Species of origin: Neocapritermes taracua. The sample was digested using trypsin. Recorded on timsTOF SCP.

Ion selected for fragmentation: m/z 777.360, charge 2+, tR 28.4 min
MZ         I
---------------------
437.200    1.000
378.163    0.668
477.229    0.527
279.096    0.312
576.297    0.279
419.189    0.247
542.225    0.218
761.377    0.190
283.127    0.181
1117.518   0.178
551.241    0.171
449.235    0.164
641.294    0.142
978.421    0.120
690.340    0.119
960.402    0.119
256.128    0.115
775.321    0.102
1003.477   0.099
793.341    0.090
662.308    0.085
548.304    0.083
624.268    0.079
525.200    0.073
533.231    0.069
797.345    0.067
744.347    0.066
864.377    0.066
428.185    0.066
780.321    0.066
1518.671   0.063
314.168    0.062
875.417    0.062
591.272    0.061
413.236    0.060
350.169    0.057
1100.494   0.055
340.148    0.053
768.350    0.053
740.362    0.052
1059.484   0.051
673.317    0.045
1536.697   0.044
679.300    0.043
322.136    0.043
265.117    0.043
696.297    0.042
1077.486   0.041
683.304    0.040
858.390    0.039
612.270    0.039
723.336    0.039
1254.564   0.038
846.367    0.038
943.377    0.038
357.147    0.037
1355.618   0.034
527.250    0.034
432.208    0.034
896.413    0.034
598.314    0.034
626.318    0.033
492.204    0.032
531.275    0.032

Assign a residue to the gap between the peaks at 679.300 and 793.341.
Spacing 114.041 -> asparagine (N), residue mass 114.043.

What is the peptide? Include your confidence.
1) YDVVVNANQNPGTY (confidence 99%)

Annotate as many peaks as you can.
437.20 [y_4] | 378.16 [b_3] | 477.23 [b_4] | 279.10 [b_2] | 576.30 [b_5] | 419.19 [y_4-H2O] | 761.38 [b_7] | 283.13 [y_2] | 1117.52 [b_10] | 551.24 [y_5] | 449.24 [a_4] | 978.42 [y_9] | 690.34 [b_6] | 960.40 [y_9-H2O] | 256.13 [internal PGT] | 1003.48 [b_9] | 793.34 [y_7] | 548.30 [a_5] | 533.23 [y_5-H2O] | 744.35 [b_7-NH3] | 864.38 [y_8] | 428.19 [internal NANQ] | 314.17 [internal DVV] | 875.42 [b_8] | 413.24 [internal DVVV] | 350.17 [a_3] | 1100.49 [b_10-NH3] | 340.15 [y_3] | 768.35 [precursor-H2O++] | 1059.48 [y_10-H2O] | 673.32 [b_6-NH3] | 679.30 [y_6] | 322.14 [y_3-H2O] | 265.12 [y_2-H2O] | 1077.49 [y_10] | 858.39 [b_8-NH3] | 1254.56 [b_12-NH3] | 846.37 [y_8-H2O] | 357.15 [internal NQN] | 1355.62 [b_13-NH3]

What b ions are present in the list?
b2, b3, b4, b5, b6, b7, b8, b9 and b10.

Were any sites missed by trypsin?
Zero missed sites.

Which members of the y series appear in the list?
y2, y3, y4, y5, y6, y7, y8, y9 and y10.

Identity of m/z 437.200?
The signal at m/z 437.200 corresponds to y_4, namely the last 4 residues (PGTY), charge 1+.